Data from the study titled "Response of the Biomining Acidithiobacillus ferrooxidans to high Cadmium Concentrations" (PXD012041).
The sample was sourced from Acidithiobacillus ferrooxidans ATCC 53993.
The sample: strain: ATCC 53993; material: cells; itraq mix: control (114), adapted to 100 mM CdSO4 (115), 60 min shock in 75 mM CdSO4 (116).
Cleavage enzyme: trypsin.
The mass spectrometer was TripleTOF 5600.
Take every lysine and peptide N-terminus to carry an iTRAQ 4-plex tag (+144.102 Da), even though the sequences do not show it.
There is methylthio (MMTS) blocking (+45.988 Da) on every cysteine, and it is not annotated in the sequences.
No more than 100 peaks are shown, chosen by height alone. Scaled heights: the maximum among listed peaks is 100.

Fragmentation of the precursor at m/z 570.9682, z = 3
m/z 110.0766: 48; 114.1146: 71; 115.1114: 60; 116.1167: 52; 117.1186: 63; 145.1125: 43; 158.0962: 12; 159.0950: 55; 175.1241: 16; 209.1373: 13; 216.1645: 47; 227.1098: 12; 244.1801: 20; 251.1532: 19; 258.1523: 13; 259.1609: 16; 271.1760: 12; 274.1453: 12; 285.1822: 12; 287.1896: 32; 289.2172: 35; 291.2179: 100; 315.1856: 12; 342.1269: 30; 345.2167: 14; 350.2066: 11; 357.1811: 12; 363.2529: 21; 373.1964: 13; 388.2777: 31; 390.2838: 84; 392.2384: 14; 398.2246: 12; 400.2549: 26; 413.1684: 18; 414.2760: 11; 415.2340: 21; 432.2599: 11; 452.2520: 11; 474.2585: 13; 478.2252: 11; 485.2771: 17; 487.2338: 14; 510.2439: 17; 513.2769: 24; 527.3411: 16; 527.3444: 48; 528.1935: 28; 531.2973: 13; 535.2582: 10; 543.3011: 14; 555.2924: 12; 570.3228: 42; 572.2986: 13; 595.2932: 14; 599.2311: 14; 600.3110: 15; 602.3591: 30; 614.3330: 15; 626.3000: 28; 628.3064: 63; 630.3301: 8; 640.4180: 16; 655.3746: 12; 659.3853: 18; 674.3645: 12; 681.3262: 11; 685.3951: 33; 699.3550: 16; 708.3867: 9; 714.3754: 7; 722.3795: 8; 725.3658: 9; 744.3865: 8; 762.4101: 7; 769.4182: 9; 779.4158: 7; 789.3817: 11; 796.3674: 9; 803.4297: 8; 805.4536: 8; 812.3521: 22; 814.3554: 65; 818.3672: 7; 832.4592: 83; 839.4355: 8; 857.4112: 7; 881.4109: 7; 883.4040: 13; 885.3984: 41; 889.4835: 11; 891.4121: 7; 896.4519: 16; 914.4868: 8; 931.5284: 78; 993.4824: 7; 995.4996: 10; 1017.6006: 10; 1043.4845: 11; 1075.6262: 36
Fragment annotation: 291.2179 -> y1 +K | 390.2838 -> y2 +V | 527.3411 -> y3 +H | 640.4180 -> y4 +L | 513.2769 -> b4 | 628.3064 -> b5 +D | 699.3550 -> b6 +A | 814.3554 -> b7 +D | 885.3984 -> b8 +A | 681.3262 -> b6-18 | 796.3674 -> b7-18 | 600.3110 -> a5 | 857.4112 -> a8 | 342.1269 -> internal PED | 413.1684 -> internal APED | 528.1935 -> internal PEDAD | 599.2311 -> internal PEDADA | 114.1146 -> tag reporter | 115.1114 -> tag reporter | 116.1167 -> tag reporter | 117.1186 -> tag reporter
Ranking:
1. AAPEDADAWLHVK: 99%
Modifications: only the fixed ones; Formula: C72[13C]6H119N19[15N]2O22; Calculated mass: 1709.8981 Da; Precursor mass error: -8.9 ppm; Protein's organism: Acidithiobacillus ferrooxidans; Observed mass: 1709.883 Da